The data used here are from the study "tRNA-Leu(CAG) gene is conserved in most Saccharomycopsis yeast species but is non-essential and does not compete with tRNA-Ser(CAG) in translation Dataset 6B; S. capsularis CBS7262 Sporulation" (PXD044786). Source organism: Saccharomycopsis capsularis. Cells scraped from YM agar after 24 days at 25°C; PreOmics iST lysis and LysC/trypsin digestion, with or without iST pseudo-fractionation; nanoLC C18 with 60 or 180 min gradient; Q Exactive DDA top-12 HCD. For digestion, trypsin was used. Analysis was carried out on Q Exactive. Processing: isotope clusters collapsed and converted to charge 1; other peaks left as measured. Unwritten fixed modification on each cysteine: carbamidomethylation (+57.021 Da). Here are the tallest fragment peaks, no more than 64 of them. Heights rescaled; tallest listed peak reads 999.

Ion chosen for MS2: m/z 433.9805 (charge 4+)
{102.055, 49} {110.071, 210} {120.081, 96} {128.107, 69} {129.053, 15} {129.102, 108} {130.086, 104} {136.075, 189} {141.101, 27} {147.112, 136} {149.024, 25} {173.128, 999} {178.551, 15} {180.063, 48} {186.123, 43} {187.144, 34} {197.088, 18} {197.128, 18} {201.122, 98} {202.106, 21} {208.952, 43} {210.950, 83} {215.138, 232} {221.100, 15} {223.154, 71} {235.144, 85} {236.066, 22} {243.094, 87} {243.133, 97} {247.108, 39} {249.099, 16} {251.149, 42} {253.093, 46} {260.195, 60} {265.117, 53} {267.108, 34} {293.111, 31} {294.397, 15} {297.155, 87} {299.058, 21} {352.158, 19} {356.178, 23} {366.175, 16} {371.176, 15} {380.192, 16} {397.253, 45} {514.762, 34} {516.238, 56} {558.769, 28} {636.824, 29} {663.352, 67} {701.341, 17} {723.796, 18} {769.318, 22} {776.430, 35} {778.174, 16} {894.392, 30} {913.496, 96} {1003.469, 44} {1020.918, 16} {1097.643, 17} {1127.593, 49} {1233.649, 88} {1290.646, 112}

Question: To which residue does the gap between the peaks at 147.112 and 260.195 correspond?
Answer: Gap 113.083: leucine or isoleucine (L/I), residue mass 113.084.

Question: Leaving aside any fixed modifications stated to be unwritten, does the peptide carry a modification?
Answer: The answer is no.

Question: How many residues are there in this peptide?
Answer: Number of residues: 14.

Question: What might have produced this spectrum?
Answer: SILEYVDHLHEHIK (confidence 99%)

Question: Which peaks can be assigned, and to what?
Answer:
147.112,y1
260.195,y2
397.253,y3
663.352,y5
776.430,y6
913.496,y7
514.762,y8++
1127.593,y9
1290.646,y10
201.122,b2
129.102,y1-H2O
130.086,y1-NH3
636.824,y10-H2O++
701.341,y11-H2O++
173.128,a2
215.138,int(LE-CO)
223.154,int(HL-CO)
243.133,int(LE)
249.099,int(HE-H2O)
251.149,int(HL)
253.093,int(DH)
265.117,int(EY-CO)
267.108,int(HE)
293.111,int(EY)
352.158,int(VDH)
366.175,int(DHL)
380.192,int(LHE)
102.055,E immonium
110.071,H immonium
136.075,Y immonium

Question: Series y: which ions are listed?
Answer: y1, y2, y3, y5, y6, y7, y8, y9 and y10.